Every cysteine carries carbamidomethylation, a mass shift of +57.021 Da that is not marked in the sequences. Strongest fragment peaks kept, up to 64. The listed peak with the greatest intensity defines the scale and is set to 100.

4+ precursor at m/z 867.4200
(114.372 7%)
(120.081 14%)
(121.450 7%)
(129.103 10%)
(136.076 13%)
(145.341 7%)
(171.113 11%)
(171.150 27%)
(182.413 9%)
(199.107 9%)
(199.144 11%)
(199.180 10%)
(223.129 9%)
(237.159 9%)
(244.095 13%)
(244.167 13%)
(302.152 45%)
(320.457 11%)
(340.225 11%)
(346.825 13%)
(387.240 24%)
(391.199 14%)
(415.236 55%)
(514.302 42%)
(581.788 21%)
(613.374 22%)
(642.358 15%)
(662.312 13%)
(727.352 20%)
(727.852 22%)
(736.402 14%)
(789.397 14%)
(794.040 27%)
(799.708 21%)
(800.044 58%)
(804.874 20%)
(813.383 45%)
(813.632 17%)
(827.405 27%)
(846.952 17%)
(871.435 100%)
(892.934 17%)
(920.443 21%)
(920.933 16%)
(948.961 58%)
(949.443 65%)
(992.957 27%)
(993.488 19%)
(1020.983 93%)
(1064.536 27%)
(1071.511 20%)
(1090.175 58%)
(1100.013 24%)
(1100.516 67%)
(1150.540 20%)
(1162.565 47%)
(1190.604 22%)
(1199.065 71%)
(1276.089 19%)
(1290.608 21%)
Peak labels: imm F at 120.081, imm Y at 136.076, a2 at 171.150, b2 at 199.144, int Q[+0.9840]GG at 244.095, int PGF at 302.152, int FKD at 391.199, int PGFI at 415.236, int PGFIV at 514.302, y9^2+ at 581.788, b6 at 613.374, y12^2+ at 727.352, y12^2+ iso1 at 727.852, y23^3+ at 799.708, y23^3+ iso1 at 800.044, y14^2+ at 827.405, y16^2+ at 920.443, y17^2+ at 948.961, y19^2+ at 1020.983, y20^2+ at 1071.511, y32^3+ at 1090.175, y21^2+ at 1100.013, y22^2+ at 1150.540, y9 at 1162.565, y23^2+ at 1199.065, y25-H2O^2+ at 1276.089, y11 at 1290.608
Candidate: VVPGFIVQ[+0.9840]GGDPTGTGSGGESIYGAPFKDEFHSR (prob. 65%) or VVPGFIVQGGDPTGTGSGGESIYGAPFKDEFHSR isolated at M+1 (prob. 25%)
Deamidation and a 13C precursor both add about 1 Da.
Source protein: Spliceosome-associated protein CWC27 homolog (CWC27, Q6UX04)
Taxon: Homo sapiens

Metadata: The sample originates from Homo sapiens. The proteins had been digested by trypsin. How were the ions fragmented? By HCD.